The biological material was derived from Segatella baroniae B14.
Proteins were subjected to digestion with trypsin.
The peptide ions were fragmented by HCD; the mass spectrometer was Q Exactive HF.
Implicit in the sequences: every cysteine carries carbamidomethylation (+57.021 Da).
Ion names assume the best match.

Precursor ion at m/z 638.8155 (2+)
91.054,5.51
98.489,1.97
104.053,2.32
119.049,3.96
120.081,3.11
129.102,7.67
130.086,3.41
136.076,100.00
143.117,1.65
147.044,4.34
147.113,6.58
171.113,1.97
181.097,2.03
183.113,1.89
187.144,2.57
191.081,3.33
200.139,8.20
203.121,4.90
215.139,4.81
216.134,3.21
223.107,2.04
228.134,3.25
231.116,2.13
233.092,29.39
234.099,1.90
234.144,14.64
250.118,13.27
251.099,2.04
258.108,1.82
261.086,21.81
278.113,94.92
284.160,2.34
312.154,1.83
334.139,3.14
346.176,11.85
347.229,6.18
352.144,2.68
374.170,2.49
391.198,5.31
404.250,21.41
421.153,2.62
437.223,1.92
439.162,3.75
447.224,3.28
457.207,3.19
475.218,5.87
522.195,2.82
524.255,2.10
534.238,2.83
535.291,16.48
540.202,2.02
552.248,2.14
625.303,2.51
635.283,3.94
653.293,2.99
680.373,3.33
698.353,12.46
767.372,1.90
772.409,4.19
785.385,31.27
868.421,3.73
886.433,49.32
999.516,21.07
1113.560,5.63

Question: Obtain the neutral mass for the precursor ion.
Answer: Result 1275.616 Da; calc: (m/z − 1.00728) × 2.

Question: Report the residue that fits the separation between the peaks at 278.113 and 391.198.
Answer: Gap 113.085: leucine or isoleucine (L/I), residue mass 113.084.

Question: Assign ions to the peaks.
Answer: 147.113 [y1] | 234.144 [y2] | 347.229 [y3] | 404.250 [y4] | 535.291 [y5] | 698.353 [y6] | 785.385 [y7] | 886.433 [y8] | 999.516 [y9] | 1113.560 [y10] | 278.113 [b2] | 391.198 [b3] | 129.102 [y1-H2O] | 130.086 [y1-NH3] | 216.134 [y2-H2O] | 767.372 [y7-H2O] | 868.421 [y8-H2O] | 261.086 [b2-NH3] | 374.170 [b3-NH3] | 475.218 [b4-NH3] | 250.118 [a2] | 143.117 [internal-GL-CO] | 171.113 [internal-GL] | 187.144 [internal-IT-CO] | 200.139 [internal-NI-CO] | 215.139 [internal-IT] | 228.134 [internal-NI] | 439.162 [internal-SYMG] | 104.053 [Imm-M] | 136.076 [Imm-Y]

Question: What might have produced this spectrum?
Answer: YNITSYMGLSK
P(correct): 99%
Alternative assignments: none

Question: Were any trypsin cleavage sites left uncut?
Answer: It has none.

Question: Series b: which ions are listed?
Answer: b2 and b3.

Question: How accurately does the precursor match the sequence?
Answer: The error is -0.4 ppm relative to the theoretical m/z of 638.8157.

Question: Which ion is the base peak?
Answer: That's Imm-Y at m/z 136.076, in other words the immonium ion of tyrosine.